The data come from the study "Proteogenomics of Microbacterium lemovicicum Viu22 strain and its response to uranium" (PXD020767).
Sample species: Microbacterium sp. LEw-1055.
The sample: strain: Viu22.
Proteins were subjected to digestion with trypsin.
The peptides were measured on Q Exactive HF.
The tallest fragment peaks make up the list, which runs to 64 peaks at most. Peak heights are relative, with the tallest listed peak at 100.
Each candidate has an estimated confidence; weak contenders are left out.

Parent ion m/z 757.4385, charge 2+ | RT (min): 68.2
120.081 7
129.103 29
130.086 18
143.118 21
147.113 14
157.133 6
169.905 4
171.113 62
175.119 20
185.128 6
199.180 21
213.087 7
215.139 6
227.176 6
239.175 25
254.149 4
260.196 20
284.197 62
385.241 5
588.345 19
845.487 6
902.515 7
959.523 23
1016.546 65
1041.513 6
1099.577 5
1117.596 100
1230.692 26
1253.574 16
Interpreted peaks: 175.119 [y1 +R], 588.345 [y6], 845.487 [y9 +SGI], 902.515 [y10 +G], 959.523 [y11 +G], 1016.546 [y12 +G], 1117.596 [y13 +T], 1230.692 [y14 +I], 171.113 [b2 +VA], 284.197 [b3 +I], 1099.577 [y13-18], 143.118 [a2], 157.133 [AI-28 internal], 185.128 [AI internal], 199.180 [II-28 internal], 215.139 [IT internal], 227.176 [II internal], 385.241 [IITG internal]
First choice: VAIITGGGSGIGLATAR
ID confidence: almost certain
Other candidates: n/a
Calculated monoisotopic mass: 1512.8624 Da | Mass error: +0.0 ppm | Explained intensity: 76% | Cleavages seen: 9 of 16 | Neutral mass: 1512.862 Da | Order not fixed by the main ion series: V1-A2, S9-I11, G12-A16